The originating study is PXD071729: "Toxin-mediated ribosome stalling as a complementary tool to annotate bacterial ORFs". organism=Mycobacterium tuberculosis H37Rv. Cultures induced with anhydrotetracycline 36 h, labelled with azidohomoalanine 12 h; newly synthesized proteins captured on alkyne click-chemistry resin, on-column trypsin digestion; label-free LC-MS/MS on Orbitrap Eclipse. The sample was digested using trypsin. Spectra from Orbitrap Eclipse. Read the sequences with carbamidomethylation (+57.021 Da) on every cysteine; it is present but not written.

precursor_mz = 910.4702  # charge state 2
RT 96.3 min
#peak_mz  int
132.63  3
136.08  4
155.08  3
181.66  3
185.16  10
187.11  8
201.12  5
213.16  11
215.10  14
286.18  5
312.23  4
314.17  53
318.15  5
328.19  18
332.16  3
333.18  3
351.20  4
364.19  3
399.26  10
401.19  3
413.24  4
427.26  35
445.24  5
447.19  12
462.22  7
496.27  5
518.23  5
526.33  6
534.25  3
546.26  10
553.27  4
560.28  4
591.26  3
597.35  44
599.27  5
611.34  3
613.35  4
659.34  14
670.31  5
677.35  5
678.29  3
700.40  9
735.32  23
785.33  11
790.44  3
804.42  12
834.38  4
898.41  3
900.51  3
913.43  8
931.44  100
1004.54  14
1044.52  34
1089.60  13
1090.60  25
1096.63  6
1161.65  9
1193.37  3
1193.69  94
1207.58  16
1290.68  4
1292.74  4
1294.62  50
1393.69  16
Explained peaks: 136.08 -> imm. Y, 185.16 -> internal-VL-CO, 187.11 -> a2, 213.16 -> internal-VL, 215.10 -> b2, 286.18 -> a3, 312.23 -> internal-VLV, 314.17 -> b3, 328.19 -> internal-DVL, 333.18 -> y3, 364.19 -> internal-SYL, 399.26 -> a4, 427.26 -> b4, 462.22 -> y4, 526.33 -> b5, 591.26 -> y5, 599.27 -> internal-PVGSEE, 613.35 -> b6, 678.29 -> y6, 735.32 -> y7, 834.38 -> y8, 913.43 -> y9-H2O, 931.44 -> y9, 1044.52 -> y10, 1207.58 -> y11, 1294.62 -> y12, 1393.69 -> y13
Shortlist: {"VDVLVSYLPVGSEEADK": "99%"}
Modified residues: none
Bonds covered: 13 of 16
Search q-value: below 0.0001
Protein: Inositol-3-phosphate synthase (ino1, P9WKI1)
Taxon: Mycobacterium tuberculosis